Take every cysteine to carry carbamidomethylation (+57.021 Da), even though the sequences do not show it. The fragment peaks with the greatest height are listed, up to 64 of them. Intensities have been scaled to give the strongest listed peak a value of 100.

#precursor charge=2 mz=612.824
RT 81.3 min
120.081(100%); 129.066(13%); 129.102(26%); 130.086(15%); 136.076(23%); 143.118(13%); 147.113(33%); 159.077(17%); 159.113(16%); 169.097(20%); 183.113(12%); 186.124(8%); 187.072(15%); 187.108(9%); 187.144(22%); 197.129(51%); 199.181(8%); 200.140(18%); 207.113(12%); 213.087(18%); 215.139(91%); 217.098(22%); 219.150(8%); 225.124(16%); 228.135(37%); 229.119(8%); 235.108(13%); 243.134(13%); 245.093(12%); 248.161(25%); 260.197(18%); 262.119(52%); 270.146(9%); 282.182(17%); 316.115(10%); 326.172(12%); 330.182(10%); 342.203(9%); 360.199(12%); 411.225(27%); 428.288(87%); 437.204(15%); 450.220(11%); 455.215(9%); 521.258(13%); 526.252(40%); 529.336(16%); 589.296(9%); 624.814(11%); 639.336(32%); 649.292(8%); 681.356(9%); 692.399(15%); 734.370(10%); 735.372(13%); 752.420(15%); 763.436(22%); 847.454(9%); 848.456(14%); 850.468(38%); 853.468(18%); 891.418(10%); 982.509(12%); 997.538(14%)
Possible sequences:
* EIETLIDYTK (confidence 99%)
Molecular formula: C55H89N11O20; Monoisotopic mass: 1223.6285 Da; Explained intensity: 31%; From protein: Carbamoyl phosphate synthase large chain (carB, Q8RG86); Residues: 796-805; Observed mass: 1223.633 Da; Residues whose order the peaks leave open: E1-I2
Ion assignments:
120.081(100%) ?; 129.066(13%) ?; 129.102(26%) y1-H2O; 130.086(15%) y1-NH3; 136.076(23%) Imm-Y; 143.118(13%) ?; 147.113(33%) y1; 159.077(17%) ?; 159.113(16%) ?; 169.097(20%) ?; 183.113(12%) ?; 186.124(8%) ?; 187.072(15%) ?; 187.108(9%) ?; 187.144(22%) ?; 197.129(51%) ?; 199.181(8%) ?; 200.140(18%) ?; 207.113(12%) ?; 213.087(18%) ?; 215.139(91%) a2; 217.098(22%) ?; 219.150(8%) ?; 225.124(16%) b2-H2O; 228.135(37%) ?; 229.119(8%) ?; 235.108(13%) ?; 243.134(13%) b2; 245.093(12%) ?; 248.161(25%) y2; 260.197(18%) ?; 262.119(52%) ?; 270.146(9%) ?; 282.182(17%) ?; 316.115(10%) ?; 326.172(12%) ?; 330.182(10%) ?; 342.203(9%) internal LID; 360.199(12%) ?; 411.225(27%) y3; 428.288(87%) ?; 437.204(15%) ?; 450.220(11%) ?; 455.215(9%) b4-H2O; 521.258(13%) ?; 526.252(40%) y4; 529.336(16%) ?; 589.296(9%) ?; 624.814(11%) ?; 639.336(32%) y5; 649.292(8%) ?; 681.356(9%) ?; 692.399(15%) ?; 734.370(10%) ?; 735.372(13%) ?; 752.420(15%) y6; 763.436(22%) ?; 847.454(9%) ?; 848.456(14%) ?; 850.468(38%) ?; 853.468(18%) y7; 891.418(10%) ?; 982.509(12%) y8; 997.538(14%) ?
Probable co-eluting peptide: FNIINVASSEK (2+, m/z 611.33): b2 262.119, y4 450.220, y5 521.258, y7 734.370, y8 847.454

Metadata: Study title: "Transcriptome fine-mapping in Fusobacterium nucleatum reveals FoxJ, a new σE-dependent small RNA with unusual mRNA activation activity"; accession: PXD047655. Source organism: Fusobacterium nucleatum subsp. nucleatum ATCC 23726. Sample details: strain: ATCC 23726; material: cells; genome: NZ_CP028109.1. Peptides were generated by digestion with trypsin. Acquisition: HCD on Orbitrap Fusion.